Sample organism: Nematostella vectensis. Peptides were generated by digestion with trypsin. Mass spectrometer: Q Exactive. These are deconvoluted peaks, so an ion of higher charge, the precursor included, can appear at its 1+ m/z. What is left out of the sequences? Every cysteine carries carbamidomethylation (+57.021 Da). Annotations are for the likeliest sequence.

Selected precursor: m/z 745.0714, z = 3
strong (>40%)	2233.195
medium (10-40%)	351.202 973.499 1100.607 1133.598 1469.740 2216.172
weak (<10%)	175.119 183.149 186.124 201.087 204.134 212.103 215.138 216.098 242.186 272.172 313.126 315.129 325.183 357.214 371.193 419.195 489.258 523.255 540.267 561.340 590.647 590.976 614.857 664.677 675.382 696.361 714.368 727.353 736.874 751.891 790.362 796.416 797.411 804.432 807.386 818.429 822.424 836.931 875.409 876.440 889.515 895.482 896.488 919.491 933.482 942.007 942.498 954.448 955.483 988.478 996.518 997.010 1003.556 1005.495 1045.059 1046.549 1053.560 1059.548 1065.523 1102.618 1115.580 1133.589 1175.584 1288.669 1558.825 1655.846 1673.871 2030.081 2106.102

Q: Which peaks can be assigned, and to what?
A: 204.13 (y2 +GK), 351.20 (y3 +F), 561.34 (y5 +PI), 675.38 (y6 +N), 889.52 (y8 +TL), 1003.56 (y9 +N), 1100.61 (y10 +P), 614.86 (y11^2+ +K), 996.52 (y17^2+), 664.68 (y17^3+), 242.19 (b2 +KL), 357.21 (b3 +D), 1005.50 (b8), 1133.60 (b9 +K), 1558.83 (b13), 836.93 (b14^2+ +N), 942.01 (b16^2+ +PI), 2030.08 (b17 +F), 186.12 (y2-18), 696.36 (b6-18), 988.48 (b8-17), 1115.58 (b9-18), 1655.85 (b14-17), 933.48 (b16-17^2+), 2233.20 (prec)

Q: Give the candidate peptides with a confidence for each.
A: KLDNKDQYKPNTLNPIFGK
Posterior probability: 99%